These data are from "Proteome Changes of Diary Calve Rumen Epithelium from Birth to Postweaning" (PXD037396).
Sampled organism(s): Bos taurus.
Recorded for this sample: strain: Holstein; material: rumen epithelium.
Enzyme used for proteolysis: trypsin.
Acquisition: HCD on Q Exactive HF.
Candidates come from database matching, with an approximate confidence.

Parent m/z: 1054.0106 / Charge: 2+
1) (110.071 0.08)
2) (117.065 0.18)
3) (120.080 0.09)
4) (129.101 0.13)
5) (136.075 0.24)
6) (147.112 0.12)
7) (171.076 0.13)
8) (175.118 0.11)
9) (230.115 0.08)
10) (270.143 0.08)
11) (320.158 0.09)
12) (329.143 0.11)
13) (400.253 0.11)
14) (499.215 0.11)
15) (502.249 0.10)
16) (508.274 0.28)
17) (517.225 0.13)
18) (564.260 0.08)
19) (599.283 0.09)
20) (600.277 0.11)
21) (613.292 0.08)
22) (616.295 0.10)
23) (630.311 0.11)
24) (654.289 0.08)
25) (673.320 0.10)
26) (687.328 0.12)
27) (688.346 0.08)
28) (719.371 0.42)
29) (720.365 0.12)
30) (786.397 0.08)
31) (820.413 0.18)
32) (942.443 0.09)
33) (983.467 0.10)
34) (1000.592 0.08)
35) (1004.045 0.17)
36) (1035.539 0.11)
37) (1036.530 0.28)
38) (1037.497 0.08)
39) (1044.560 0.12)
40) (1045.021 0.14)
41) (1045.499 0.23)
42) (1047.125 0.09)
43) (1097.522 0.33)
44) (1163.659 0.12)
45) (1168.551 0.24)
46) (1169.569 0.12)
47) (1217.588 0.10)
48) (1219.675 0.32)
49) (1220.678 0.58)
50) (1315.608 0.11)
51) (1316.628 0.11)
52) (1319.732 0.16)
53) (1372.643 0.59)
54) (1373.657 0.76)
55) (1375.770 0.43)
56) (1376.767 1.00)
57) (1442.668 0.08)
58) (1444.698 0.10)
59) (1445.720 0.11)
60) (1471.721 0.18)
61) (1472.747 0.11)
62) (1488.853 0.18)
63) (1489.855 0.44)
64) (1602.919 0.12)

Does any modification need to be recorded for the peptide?
No, none to report.

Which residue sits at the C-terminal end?
Lysine (K)

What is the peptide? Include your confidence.
GVYSTQVGFAGGYTPNPTYK
Conf.: almost certain, 99%

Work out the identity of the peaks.
  120.080 F immonium
  129.101 a2
  136.075 Y immonium
  147.112 y1
  320.158 b3
  508.274 y4
  719.371 y6
  820.413 y7
  983.467 y8
  1045.499 parent-NH3^2
  1097.522 y10
  1168.551 y11
  1315.608 y12
  1372.643 y13
  1373.657 y13 iso1
  1471.721 y14

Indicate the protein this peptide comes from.
Mitochondrial peptide methionine sulfoxide reductase (MSRA, P54149), residues 85 to 104.

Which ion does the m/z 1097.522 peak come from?
m/z 1097.522 represents y10, namely the last 10 residues (GGYTPNPTYK), charge 1+.

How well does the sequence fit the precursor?
The theoretical m/z is 1054.0102, which gives an error of +0.4 ppm.